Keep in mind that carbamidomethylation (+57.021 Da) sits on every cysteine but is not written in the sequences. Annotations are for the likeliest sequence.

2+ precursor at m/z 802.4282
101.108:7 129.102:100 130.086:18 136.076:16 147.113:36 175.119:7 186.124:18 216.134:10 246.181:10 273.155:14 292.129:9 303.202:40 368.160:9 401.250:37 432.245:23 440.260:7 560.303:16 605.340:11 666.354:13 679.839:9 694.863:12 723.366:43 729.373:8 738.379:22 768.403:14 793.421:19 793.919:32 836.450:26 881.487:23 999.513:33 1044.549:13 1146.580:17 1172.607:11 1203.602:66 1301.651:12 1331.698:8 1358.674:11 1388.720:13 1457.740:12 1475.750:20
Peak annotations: y1 (147.113), y2 (246.181), y3 (303.202), y4 (432.245), y5 (560.303), y6 (723.366), y7 (836.450), y8 (999.513), y9 (1146.580), y10 (1203.602), y11 (1331.698), y11(2+) (666.354), y12 (1388.720), y12(2+) (694.863), y13 (1475.750), y13(2+) (738.379), b2 (216.134), b3 (273.155), b4 (401.250), b6 (605.340), b7 (768.403), b8 (881.487), b9 (1044.549), b10 (1172.607), b11 (1301.651), b12 (1358.674), b12(2+) (679.839), b13 (1457.740), b13(2+) (729.373), y1-H2O (129.102), y1-NH3 (130.086), b5-H2O (440.260), a1 (101.108), precursor-H2O(2+) (793.421), precursor-NH3(2+) (793.919), internal-GK (186.124), internal-YQ (292.129), internal-GFY (368.160), Y immonium (136.076)
Peptide: KSGKGFYIYQEGVK
P(correct): 99%
Modifications: none
Formula: C75H114N18O21
Protein: Trifunctional enzyme subunit alpha, mitochondrial (HADHA, P40939)
Protein positions: 631-644
Organism: Homo sapiens
Neutral mass: 1602.842 Da

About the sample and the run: The specimen is from Homo sapiens. Conditions of this sample: material: right atrium biopsy; clinical group: mitral valve regurgitation; fraction: 11. Peptides were generated by digestion with trypsin. Tandem mass spectra were obtained on Q Exactive by means of HCD fragmentation.